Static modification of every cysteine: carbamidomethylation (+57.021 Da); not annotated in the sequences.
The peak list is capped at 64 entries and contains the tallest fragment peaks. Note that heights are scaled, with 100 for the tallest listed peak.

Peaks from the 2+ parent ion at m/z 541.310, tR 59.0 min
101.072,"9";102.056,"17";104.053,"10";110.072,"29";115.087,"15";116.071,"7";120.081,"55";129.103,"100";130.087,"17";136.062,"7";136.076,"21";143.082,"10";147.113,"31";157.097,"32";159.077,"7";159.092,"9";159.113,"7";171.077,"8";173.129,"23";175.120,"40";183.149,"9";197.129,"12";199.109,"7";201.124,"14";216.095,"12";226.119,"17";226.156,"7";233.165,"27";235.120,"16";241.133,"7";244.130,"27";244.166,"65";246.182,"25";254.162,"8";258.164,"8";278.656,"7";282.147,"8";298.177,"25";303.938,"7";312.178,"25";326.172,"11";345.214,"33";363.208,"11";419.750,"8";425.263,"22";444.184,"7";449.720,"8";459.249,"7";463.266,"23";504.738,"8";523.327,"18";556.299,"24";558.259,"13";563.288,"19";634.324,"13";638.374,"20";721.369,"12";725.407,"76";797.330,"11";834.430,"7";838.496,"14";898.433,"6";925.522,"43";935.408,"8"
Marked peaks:
- 175.120: y1
- 312.178: y2
- 425.263: y3
- 638.374: y5
- 725.407: y6
- 363.208: y6²⁺
- 838.496: y7
- 419.750: y7²⁺
- 925.522: y8
- 463.266: y8²⁺
- 157.097: b2
- 244.130: b3
- 226.119: b3-H2O
- 129.103: a2
- 173.129: internal-SL-CO
- 201.124: internal-SL
- 110.072: imm. H
Peptide candidates: {"GVSLSNVIHR": "very strong"}
Mods: none
Theoretical neutral mass: 1080.6040 Da
Share of listed intensity explained: 43%
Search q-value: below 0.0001
Organism: Mus musculus
Measured neutral mass: 1080.605 Da
Residues whose order the peaks leave open: G1-V2, N6-V7

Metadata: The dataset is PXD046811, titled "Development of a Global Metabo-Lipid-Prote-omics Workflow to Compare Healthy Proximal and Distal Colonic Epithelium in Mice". Sample from Mus musculus. Experimental condition: genotype: wild type; health: healthy. The digest was prepared with trypsin. Which instrument and fragmentation? Q Exactive HF-X and HCD.